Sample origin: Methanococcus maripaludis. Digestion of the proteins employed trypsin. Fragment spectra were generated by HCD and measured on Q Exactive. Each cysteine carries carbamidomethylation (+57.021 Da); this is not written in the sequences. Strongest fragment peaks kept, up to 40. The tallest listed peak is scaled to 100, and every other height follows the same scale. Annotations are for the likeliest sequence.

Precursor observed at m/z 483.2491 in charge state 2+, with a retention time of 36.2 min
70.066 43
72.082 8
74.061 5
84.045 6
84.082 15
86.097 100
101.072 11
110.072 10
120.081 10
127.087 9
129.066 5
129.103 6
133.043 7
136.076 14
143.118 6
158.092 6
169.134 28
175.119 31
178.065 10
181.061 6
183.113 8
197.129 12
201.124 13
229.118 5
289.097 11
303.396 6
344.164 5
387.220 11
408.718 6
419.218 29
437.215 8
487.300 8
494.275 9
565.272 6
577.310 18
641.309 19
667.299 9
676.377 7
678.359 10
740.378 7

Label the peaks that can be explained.
* 175.119 = y1 +R
* 494.275 = y4 +AFT
* 641.309 = y5 +M[Oxidation]
* 740.378 = y6 +V
* 419.218 = y7^2 +P
* 129.066 = b2 +GA
* 158.092 = y1-NH3
* 577.310 = y5-CH4SO
* 676.377 = y6-CH4SO
* 387.220 = y7-CH4SO^2
* 101.072 = a2
* 344.164 = internal-PVM[Oxidation]
* 70.066 = imm(P)
* 72.082 = imm(V)
* 74.061 = imm(T)
* 120.081 = imm(F)

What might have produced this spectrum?
GAPVM[Oxidation]AFTR
P(correct): 0.99

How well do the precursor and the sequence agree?
The error is +3.7 ppm relative to the theoretical m/z of 483.2473.

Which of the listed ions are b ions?
b2.